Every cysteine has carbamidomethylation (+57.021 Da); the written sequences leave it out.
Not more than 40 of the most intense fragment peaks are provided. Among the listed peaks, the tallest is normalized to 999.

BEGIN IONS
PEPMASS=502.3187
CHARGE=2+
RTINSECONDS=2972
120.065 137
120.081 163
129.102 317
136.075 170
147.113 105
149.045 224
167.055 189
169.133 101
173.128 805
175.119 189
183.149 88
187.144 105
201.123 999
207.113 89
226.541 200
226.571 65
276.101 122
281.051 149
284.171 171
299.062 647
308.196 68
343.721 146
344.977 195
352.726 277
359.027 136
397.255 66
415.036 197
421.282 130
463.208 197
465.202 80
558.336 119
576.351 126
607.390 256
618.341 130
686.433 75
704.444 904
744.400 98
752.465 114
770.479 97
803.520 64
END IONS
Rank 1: SLVPPIIHK
P(correct): 99%
Elemental formula: C48H82N12O11
Calculated monoisotopic mass: 1002.6226 Da
Precursor mass error: +0.2 ppm
Cleavages seen: 5 of 8
Protein match: NADH-quinone oxidoreductase subunit NuoF (CBS1_03035, A0ABX5QRD5)
Organism: Fervidobacterium changbaicum
Measured neutral mass: 1002.623 Da
What each peak is: 147.11 [y1], 284.17 [y2], 397.26 [y3], 704.44 [y6], 352.73 [y6++], 803.52 [y7], 201.12 [b2], 129.10 [y1-H2O], 173.13 [a2], 308.20 [PPI internal], 421.28 [PPII internal], 558.34 [PPIIH internal]

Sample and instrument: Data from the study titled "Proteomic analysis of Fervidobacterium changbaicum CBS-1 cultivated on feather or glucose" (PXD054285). The origin of the sample is Fervidobacterium changbaicum. Sample conditions: strain: CBS-1; genome: CP026721. Digestion: trypsin. Source instrument: Orbitrap Exploris 480.